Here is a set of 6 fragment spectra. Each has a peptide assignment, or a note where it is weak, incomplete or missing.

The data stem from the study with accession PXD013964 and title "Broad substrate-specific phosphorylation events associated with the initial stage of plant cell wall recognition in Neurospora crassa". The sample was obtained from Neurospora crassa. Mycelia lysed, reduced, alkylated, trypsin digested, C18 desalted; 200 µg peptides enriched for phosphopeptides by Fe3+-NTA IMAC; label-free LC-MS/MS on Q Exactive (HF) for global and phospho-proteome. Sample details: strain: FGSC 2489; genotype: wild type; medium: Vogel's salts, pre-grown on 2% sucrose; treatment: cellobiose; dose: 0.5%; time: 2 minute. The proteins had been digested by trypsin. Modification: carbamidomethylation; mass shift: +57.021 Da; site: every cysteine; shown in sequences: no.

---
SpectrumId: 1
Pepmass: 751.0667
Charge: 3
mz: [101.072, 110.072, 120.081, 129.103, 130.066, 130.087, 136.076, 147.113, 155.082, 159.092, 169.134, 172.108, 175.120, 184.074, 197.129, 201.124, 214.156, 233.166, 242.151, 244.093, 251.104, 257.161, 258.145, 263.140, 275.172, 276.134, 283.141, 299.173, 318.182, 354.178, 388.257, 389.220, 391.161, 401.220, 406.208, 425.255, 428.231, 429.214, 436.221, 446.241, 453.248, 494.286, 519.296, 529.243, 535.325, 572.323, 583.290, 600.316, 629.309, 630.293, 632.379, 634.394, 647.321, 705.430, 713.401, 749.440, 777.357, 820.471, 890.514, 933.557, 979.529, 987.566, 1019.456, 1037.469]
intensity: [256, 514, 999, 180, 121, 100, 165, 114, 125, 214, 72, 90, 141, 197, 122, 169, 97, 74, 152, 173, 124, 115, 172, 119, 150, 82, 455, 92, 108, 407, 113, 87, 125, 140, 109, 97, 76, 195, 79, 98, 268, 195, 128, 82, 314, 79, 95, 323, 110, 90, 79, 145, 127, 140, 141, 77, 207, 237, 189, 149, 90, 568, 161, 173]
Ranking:
1) QLGFSNFQDILPGQAVFIQK as its M+1 isotope (0.99)
Ion assignments: {"147.113": "y1", "275.172": "y2", "388.257": "y3", "535.325": "y4", "634.394": "y5", "705.430": "y6", "890.514": "y8", "987.566": "y9", "494.286": "y9(2+)", "242.151": "b2", "299.173": "b3", "446.241": "b4", "647.321": "b6", "1037.469": "b9", "129.103": "y1-18", "130.087": "y1-17", "257.161": "y2-18", "258.145": "y2-17", "428.231": "b4-18", "429.214": "b4-17", "629.309": "b6-18", "630.293": "b6-17", "777.357": "b7-17", "1019.456": "b9-18", "101.072": "a1", "214.156": "a2", "155.082": "internal-PG", "244.093": "internal-QD", "276.134": "internal-FQ", "283.141": "internal-PGQ", "318.182": "internal-LGF", "354.178": "internal-PGQA", "389.220": "internal-FIQ", "391.161": "internal-FQD", "453.248": "internal-PGQAV", "600.316": "internal-PGQAVF", "120.081": "immonium F"}

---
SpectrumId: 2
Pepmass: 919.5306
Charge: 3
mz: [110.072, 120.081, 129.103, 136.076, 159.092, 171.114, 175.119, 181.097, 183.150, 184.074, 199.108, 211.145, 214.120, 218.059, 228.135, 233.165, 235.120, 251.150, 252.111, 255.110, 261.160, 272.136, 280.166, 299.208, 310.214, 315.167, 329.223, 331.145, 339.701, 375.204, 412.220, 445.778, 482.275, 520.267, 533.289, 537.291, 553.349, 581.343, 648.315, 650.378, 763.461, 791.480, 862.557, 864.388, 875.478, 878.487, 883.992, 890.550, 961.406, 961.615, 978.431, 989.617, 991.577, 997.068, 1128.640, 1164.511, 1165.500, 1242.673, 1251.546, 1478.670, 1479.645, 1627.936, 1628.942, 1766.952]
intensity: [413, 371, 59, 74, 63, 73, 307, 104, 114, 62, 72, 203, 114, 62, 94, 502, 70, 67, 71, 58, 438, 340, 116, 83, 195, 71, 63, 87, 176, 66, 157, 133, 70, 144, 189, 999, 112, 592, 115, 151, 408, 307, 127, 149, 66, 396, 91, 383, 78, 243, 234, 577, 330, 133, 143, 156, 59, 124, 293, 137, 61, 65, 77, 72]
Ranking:
1) RDPLVPLVVPTVNLNHLDLIPHQR as its M+1 isotope (0.99)
Ion assignments: {"175.119": "y1", "537.291": "y4", "650.378": "y5", "763.461": "y6", "878.487": "y7", "991.577": "y8", "1128.640": "y9", "1242.673": "y10", "883.992": "y15(2+)", "272.136": "b2", "482.275": "b4", "581.343": "b5", "339.701": "b6(2+)", "791.480": "b7", "890.550": "b8", "445.778": "b8(2+)", "989.617": "b9", "997.068": "b18(2+)", "520.267": "y4-17", "875.478": "y15-17(2+)", "255.110": "b2-17", "553.349": "a5", "862.557": "a8", "171.114": "internal-PT-28", "181.097": "internal-PT-18", "183.150": "internal-PL-28", "199.108": "internal-PT", "211.145": "internal-PL", "214.120": "internal-VN", "228.135": "internal-NL", "235.120": "internal-PH", "251.150": "internal-HL", "252.111": "internal-NH", "310.214": "internal-PLV", "315.167": "internal-TVN", "412.220": "internal-PTVN", "110.072": "immonium H"}

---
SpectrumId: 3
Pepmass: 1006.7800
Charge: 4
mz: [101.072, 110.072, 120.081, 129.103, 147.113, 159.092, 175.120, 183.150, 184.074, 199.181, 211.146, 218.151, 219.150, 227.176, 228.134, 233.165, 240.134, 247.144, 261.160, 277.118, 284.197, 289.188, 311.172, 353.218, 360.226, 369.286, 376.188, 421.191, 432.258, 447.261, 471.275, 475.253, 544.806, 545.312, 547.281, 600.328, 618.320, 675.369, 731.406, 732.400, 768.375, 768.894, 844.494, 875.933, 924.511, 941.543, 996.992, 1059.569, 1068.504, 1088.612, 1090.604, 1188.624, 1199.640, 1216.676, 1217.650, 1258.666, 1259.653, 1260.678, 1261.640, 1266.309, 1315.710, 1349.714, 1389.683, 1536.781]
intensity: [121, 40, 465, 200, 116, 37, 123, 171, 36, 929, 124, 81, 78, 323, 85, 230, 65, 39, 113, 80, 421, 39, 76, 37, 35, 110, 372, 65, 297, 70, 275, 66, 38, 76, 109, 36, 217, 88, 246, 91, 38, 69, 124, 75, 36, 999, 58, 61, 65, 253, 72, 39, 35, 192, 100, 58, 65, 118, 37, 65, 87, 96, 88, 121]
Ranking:
1) LIGLSANTLGSHEGWINDIKDVTGSQVQFPIIADKER as its M+2 isotope (0.70)
2) LIGLSANTLGSHEGWIN(deam)DIKDVTGSQVQFPIIADKER as its M+1 isotope (0.10)
Ion assignments under the best match: {"175.120": "y1", "432.258": "y3", "547.281": "y4", "618.320": "y5", "731.406": "y6", "844.494": "y7", "941.543": "y8", "471.275": "y8(2+)", "1088.612": "y9", "544.806": "y9(2+)", "1216.676": "y10", "227.176": "b2", "284.197": "b3", "1536.781": "b15", "768.894": "b15(2+)", "924.511": "y8-17", "1199.640": "y10-17", "600.328": "y10-17(2+)", "199.181": "a2", "183.150": "internal-PI-28", "211.146": "internal-PI", "228.134": "internal-IN", "101.072": "immonium Q", "110.072": "immonium H", "120.081": "immonium F", "159.092": "immonium W", "545.312": "y9(2+)+i"}

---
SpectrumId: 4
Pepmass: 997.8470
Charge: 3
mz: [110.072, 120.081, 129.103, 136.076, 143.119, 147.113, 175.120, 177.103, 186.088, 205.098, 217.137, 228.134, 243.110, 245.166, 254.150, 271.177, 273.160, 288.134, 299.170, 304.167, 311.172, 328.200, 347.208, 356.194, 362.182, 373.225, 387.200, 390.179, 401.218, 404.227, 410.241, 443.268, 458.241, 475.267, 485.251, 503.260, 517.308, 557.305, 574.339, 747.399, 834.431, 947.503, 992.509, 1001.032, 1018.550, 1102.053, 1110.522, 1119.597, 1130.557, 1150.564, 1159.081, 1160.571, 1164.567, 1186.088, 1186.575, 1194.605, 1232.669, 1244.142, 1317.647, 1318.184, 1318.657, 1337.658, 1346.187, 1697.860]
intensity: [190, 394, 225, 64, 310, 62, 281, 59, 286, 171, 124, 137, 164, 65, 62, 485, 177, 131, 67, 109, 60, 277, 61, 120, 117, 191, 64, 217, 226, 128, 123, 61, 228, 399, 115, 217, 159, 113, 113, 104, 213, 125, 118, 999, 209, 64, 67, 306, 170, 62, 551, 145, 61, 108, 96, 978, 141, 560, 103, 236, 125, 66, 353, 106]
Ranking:
1) AGGIGFVAGGSDFRPGSSHLTALSTELASAR as its M+2 isotope (0.99)
Ion assignments: {"175.120": "y1", "404.227": "y4", "517.308": "y5", "747.399": "y7", "834.431": "y8", "947.503": "y9", "1018.550": "y10", "1119.597": "y11", "1232.669": "y12", "1697.860": "y17", "1001.032": "y19(2+)", "1102.053": "y21(2+)", "1130.557": "y22(2+)", "1159.081": "y23(2+)", "1194.605": "y24(2+)", "1244.142": "y25(2+)", "1317.647": "y26(2+)", "1346.187": "y27(2+)", "186.088": "b3", "299.170": "b4", "356.194": "b5", "503.260": "b6", "387.200": "y4-17", "992.509": "y19-17(2+)", "1150.564": "y23-17(2+)", "1186.088": "y24-17(2+)", "1337.658": "y27-17(2+)", "485.251": "b6-18", "271.177": "a4", "328.200": "a5", "475.267": "a6", "177.103": "internal-GF-28", "205.098": "internal-GF", "228.134": "internal-GGI", "304.167": "internal-GFV", "110.072": "immonium H", "120.081": "immonium F"}

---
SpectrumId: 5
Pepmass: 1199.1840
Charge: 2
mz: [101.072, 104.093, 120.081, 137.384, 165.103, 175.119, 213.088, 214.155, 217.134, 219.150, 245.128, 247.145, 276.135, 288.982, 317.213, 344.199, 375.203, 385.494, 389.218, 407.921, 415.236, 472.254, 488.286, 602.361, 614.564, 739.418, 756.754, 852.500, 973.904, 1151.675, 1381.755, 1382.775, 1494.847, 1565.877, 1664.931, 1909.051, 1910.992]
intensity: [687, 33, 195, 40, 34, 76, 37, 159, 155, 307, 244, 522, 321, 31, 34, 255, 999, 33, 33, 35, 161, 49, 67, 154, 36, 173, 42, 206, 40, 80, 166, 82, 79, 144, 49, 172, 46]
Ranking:
1) VFQIPFVALTESLVLHSIVQR as its M+1 isotope (0.99)
Ion assignments: {"175.119": "y1", "602.361": "y5", "739.418": "y6", "852.500": "y7", "1151.675": "y10", "1381.755": "y12", "1494.847": "y13", "1565.877": "y14", "247.145": "b2", "375.203": "b3", "488.286": "b4", "219.150": "a2", "217.134": "internal-PF-28", "245.128": "internal-PF", "276.135": "internal-FQ", "389.218": "internal-FQI", "101.072": "immonium Q", "120.081": "immonium F"}

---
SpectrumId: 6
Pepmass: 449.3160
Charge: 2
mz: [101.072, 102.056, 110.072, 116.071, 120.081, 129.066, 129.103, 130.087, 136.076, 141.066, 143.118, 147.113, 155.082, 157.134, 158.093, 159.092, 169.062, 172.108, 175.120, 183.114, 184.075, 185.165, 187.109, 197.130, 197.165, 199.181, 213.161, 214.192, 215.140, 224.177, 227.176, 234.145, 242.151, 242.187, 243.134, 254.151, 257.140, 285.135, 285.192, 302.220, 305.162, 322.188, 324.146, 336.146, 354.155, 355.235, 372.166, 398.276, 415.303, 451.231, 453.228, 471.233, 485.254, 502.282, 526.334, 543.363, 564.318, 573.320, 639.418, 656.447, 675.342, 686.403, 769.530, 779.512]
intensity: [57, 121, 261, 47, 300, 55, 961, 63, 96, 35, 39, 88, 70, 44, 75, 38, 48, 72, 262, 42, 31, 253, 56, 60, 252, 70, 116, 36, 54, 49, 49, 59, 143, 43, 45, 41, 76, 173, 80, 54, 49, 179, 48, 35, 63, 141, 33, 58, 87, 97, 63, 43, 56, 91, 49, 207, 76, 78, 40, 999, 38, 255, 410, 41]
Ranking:
1) KILQLLR(me) (0.30)
Ion assignments: {"302.220": "y2", "415.303": "y3", "543.363": "y4", "656.447": "y5", "769.530": "y6", "242.187": "b2", "172.108": "y1-17", "285.192": "y2-17", "398.276": "y3-17", "526.334": "y4-17", "639.418": "y5-17", "224.177": "b2-18", "214.192": "a2", "355.235": "internal-ILQ", "101.072": "immonium Q"}